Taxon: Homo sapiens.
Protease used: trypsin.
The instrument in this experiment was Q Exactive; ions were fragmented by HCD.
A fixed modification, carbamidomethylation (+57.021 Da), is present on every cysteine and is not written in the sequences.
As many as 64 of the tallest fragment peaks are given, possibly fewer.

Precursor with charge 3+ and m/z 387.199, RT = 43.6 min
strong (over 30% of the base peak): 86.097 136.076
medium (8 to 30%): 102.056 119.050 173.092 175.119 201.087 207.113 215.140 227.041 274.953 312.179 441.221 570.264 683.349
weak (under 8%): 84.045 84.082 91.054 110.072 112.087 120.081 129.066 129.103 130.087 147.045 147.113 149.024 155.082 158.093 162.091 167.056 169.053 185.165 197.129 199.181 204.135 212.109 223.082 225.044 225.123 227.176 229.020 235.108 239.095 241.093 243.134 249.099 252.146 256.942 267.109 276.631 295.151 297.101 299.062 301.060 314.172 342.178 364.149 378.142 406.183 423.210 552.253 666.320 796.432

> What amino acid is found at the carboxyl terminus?
It is arginine (R).

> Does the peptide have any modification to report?
No, there is none to report.

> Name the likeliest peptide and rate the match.
YAELLEEHR
Chance of being right: 0.99

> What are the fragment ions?
84.045: Imm-E-H2O, 86.097: Imm-L/I, 102.056: Imm-E, 110.072: Imm-H, 112.087: Imm-R-NH3, 136.076: Imm-Y, 158.093: y1-NH3, 173.092: int. AE-CO, 175.119: y1, 199.181: int. LL-CO, 201.087: int. AE, 207.113: a2, 212.109: y3-H2O^2, 215.140: int. EL-CO, 225.123: int. EL-H2O, 227.176: int. LL, 235.108: b2, 243.134: int. EL, 249.099: int. EH-H2O, 267.109: int. EH, 276.631: y4-H2O^2, 295.151: y2-NH3, 312.179: y2, 314.172: int. AEL, 342.178: y5^2, 364.149: b3, 423.210: y3-H2O, 441.221: y3, 552.253: y4-H2O, 570.264: y4, 666.320: y5-NH3, 683.349: y5, 796.432: y6

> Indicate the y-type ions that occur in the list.
y1, y2, y3, y4, y5 and y6.